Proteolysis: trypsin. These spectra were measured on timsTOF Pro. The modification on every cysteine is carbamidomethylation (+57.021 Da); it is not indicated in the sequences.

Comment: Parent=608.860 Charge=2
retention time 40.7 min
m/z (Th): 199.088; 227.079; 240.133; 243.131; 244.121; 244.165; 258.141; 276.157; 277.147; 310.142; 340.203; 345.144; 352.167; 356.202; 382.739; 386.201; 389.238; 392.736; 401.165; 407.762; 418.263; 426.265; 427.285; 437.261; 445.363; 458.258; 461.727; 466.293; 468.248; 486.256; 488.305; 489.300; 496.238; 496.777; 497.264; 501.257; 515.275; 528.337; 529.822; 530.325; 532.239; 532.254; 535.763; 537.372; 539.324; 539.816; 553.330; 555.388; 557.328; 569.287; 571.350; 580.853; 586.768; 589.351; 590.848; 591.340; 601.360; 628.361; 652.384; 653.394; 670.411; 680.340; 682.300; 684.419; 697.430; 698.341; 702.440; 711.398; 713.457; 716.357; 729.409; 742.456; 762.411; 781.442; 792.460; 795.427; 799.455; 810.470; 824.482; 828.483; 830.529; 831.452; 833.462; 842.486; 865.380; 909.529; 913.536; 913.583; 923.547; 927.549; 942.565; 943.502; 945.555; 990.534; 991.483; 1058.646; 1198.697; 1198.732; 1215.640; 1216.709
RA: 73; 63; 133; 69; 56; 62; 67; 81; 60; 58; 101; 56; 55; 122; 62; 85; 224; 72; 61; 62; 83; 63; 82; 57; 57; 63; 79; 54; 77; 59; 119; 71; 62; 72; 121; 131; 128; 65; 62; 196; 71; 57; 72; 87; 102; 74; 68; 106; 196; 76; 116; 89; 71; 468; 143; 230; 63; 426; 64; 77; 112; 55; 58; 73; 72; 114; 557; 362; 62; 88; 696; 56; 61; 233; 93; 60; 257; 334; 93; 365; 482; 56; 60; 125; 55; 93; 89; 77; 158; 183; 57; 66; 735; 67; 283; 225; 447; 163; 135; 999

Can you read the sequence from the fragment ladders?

The precursor has m/z 608.860 and charge 2+, which gives a neutral mass of 1215.705 Da.

From the C-terminus, the y series, with water plus one proton (19.018) as its origin:
y2 276.157: +257.139 = perhaps E + K, or R + T (order unknown)
y3 389.238: +113.081 = L/I
y4 488.305: +99.067 = V
y5 589.351: +101.046 = T
y6 702.440: +113.089 = L/I
y7 830.529: +128.089 = K
y8 945.555: +115.026 = D
y9 1058.646: +113.091 = L/I
What is left from the last y ion to MH+: 158.07 = perhaps A + S, or G + T (order unknown)

From a start of one proton (1.007), the b ions read from the N-terminal end:
b ion 515.275: +514.268 = a gap, left open
b ion 628.361: +113.086 = L/I
b ion 729.409: +101.048 = T
b ion 828.483: +99.074 = V
Last b -> MH+ - H2O (whole peptide): 370.22 = a gap, left open

Combined: [158.07]LDKLTVL[257.139]. These steps give only the mass of each gap. Leu and Ile weigh the same, so both are written L.

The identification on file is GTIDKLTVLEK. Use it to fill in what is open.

158.07 = GT (calculated 158.069)
257.139 = EK (calculated 257.138)
Calculated mass 1215.707 Da; observed 1215.705 Da.

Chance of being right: 0.99
What each peak is: LE internal = 243.13, a3 = 244.17, b5 2+ = 258.14, y2 = 276.16, b7-H2O 2+ = 356.20, y3 = 389.24, TIDK internal = 458.26, y4 = 488.31, b5-H2O = 497.26, b5 = 515.28, y9 2+ = 529.82, y5-H2O = 571.35, y5 = 589.35, b6 = 628.36, y6-H2O = 684.42, y6 = 702.44, b7-H2O = 711.40, b7 = 729.41, b8-H2O = 810.47, b8 = 828.48, y7 = 830.53, b9-H2O = 923.55, y8-H2O = 927.55, y8 = 945.56, y9 = 1058.65, precursor = 1216.71